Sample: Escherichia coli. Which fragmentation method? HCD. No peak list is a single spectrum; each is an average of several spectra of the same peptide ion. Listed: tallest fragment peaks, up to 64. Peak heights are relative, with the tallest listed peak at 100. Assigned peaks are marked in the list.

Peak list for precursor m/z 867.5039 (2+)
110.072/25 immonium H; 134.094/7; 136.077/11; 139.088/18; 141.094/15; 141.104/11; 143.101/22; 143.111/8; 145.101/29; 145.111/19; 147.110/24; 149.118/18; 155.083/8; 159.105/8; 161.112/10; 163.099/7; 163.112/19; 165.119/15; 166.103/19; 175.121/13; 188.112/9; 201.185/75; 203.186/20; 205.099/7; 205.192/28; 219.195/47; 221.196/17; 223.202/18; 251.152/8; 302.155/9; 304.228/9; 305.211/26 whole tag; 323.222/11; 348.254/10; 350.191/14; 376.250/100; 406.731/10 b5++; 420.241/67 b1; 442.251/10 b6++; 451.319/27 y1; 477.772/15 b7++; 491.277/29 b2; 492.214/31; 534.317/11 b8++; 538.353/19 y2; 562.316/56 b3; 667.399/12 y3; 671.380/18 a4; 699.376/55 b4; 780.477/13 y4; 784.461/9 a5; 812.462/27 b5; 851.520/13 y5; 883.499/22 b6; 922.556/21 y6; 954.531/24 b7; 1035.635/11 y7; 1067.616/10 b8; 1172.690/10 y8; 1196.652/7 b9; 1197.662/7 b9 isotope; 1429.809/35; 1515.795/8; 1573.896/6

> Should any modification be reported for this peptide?
Yes, it is modified: an iTRAQ 8-plex tag on the N-terminus and an iTRAQ 8-plex tag on K11.

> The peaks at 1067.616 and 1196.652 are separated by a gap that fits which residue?
The match is glutamate (E): gap 129.036, residue mass 129.043.

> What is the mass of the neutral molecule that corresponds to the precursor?
It is 1732.993 Da, since (m/z − 1.00728) × 2 gives that value.

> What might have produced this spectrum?
#1 (itraq8)-DAAHLAALESK(itraq8)	confident

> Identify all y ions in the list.
y1, y2, y3, y4, y5, y6, y7 and y8.

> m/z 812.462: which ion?
m/z 812.462 represents b5, namely the first 5 residues (DAAHL), charge 1+.

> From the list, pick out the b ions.
b1, b2, b3, b4, b5, b6, b7, b8 and b9.

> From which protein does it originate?
Phosphoribosylformylglycinamidine synthase (purL, P15254), residues 1205 to 1215.